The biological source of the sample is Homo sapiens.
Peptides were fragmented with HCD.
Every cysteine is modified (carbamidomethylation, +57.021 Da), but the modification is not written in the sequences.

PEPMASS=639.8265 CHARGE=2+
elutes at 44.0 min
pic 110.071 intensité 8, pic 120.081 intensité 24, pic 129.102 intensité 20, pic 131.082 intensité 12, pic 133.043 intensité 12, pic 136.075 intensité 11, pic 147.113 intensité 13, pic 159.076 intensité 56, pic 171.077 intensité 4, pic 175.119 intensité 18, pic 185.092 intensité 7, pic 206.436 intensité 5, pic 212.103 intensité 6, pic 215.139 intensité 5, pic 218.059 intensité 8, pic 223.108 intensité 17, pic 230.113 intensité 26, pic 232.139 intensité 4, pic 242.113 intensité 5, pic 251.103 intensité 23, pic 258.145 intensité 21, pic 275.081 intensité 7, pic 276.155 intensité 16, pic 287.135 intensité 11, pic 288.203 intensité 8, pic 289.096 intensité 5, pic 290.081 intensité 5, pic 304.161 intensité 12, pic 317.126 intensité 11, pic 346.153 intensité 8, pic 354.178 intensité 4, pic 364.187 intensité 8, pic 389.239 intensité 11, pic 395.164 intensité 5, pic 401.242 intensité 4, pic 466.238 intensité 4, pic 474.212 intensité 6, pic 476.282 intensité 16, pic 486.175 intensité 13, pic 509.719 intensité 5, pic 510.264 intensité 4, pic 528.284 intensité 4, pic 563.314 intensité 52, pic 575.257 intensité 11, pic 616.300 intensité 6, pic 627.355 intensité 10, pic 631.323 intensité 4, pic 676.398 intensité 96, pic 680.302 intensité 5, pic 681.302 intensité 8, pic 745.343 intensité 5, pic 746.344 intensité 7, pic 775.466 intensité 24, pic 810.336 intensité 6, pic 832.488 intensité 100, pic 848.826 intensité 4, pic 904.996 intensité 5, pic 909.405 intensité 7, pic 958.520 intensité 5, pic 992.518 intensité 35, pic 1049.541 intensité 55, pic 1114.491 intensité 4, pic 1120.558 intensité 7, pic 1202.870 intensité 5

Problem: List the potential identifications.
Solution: {"TGAGCGVLSSTLR": 0.99}

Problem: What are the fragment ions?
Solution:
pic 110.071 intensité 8 n/a, pic 120.081 intensité 24 n/a, pic 129.102 intensité 20 n/a, pic 131.082 intensité 12 a2, pic 133.043 intensité 12 imm. C(cam), pic 136.075 intensité 11 n/a, pic 147.113 intensité 13 n/a, pic 159.076 intensité 56 b2, pic 171.077 intensité 4 n/a, pic 175.119 intensité 18 y1, pic 185.092 intensité 7 n/a, pic 206.436 intensité 5 n/a, pic 212.103 intensité 6 b3-H2O, pic 215.139 intensité 5 TL internal, pic 218.059 intensité 8 GC internal, pic 223.108 intensité 17 n/a, pic 230.113 intensité 26 b3, pic 232.139 intensité 4 n/a, pic 242.113 intensité 5 n/a, pic 251.103 intensité 23 n/a, pic 258.145 intensité 21 n/a, pic 275.081 intensité 7 GCG internal, pic 276.155 intensité 16 n/a, pic 287.135 intensité 11 b4, pic 288.203 intensité 8 y2, pic 289.096 intensité 5 AGC internal, pic 290.081 intensité 5 n/a, pic 304.161 intensité 12 n/a, pic 317.126 intensité 11 CGV internal, pic 346.153 intensité 8 n/a, pic 354.178 intensité 4 n/a, pic 364.187 intensité 8 n/a, pic 389.239 intensité 11 n/a, pic 395.164 intensité 5 n/a, pic 401.242 intensité 4 n/a, pic 466.238 intensité 4 n/a, pic 474.212 intensité 6 n/a, pic 476.282 intensité 16 y4, pic 486.175 intensité 13 b6-H2O, pic 509.719 intensité 5 n/a, pic 510.264 intensité 4 n/a, pic 528.284 intensité 4 n/a, pic 563.314 intensité 52 y5, pic 575.257 intensité 11 n/a, pic 616.300 intensité 6 n/a, pic 627.355 intensité 10 n/a, pic 631.323 intensité 4 n/a, pic 676.398 intensité 96 y6, pic 680.302 intensité 5 n/a, pic 681.302 intensité 8 n/a, pic 745.343 intensité 5 n/a, pic 746.344 intensité 7 n/a, pic 775.466 intensité 24 y7, pic 810.336 intensité 6 n/a, pic 832.488 intensité 100 y8, pic 848.826 intensité 4 n/a, pic 904.996 intensité 5 n/a, pic 909.405 intensité 7 n/a, pic 958.520 intensité 5 n/a, pic 992.518 intensité 35 y9, pic 1049.541 intensité 55 y10, pic 1114.491 intensité 4 n/a, pic 1120.558 intensité 7 n/a, pic 1202.870 intensité 5 n/a

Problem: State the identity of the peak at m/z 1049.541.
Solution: The peak at m/z 1049.541 is assigned to y10, which represents the last 10 residues (GCGVLSSTLR), charge 1+.

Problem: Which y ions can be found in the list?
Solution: y1, y2, y4, y5, y6, y7, y8, y9 and y10.

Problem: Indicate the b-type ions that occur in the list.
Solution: b2, b3 and b4.

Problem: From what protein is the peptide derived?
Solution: Ribonuclease inhibitor (RNH1, P13489), residues 98 to 110.